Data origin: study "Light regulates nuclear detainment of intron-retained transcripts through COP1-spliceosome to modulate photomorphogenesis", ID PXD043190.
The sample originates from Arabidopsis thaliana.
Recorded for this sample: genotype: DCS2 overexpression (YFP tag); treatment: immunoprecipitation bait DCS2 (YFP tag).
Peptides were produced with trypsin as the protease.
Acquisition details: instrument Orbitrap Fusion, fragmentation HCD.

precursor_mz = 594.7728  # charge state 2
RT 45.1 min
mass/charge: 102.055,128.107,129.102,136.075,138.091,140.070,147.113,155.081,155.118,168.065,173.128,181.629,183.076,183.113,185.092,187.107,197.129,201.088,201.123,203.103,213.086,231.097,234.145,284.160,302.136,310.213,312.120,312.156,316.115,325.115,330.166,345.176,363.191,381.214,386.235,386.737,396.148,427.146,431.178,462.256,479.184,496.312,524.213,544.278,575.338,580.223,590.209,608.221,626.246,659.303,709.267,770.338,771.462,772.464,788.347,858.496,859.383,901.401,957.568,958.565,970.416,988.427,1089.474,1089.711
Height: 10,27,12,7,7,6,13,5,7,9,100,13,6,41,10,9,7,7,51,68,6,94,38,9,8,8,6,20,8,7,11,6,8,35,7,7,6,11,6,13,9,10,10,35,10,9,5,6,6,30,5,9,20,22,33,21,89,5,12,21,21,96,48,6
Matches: {"VTEAEDYFSK": "99%"}
Chemical formula: C53H77N11O20 | Calculated mass: 1187.5346 Da | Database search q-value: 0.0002 | Organism: Arabidopsis thaliana | Termini: one end was not made by the enzyme
Peak identities: y1 +K at 147.113 | y2 +S at 234.145 | y3 +F at 381.214 | y4 +Y at 544.278 | y5 +D at 659.303 | y6 +E at 788.347 | y7 +A at 859.383 | y8 +E at 988.427 | y9 +T at 1089.474 | b2 +VT at 201.123 | b3 +E at 330.166 | y1-H2O at 129.102 | y6-H2O at 770.338 | y8-H2O at 970.416 | b2-H2O at 183.113 | b3-H2O at 312.156 | a2 at 173.128 | internal-EA-H2O at 183.076 | internal-EA at 201.088 | internal-TE-CO at 203.103 | internal-TE-H2O at 213.086 | internal-TE at 231.097 | internal-TEA at 302.136 | internal-AED at 316.115 | internal-TEAE at 431.178 | imm E at 102.055 | imm Y at 136.075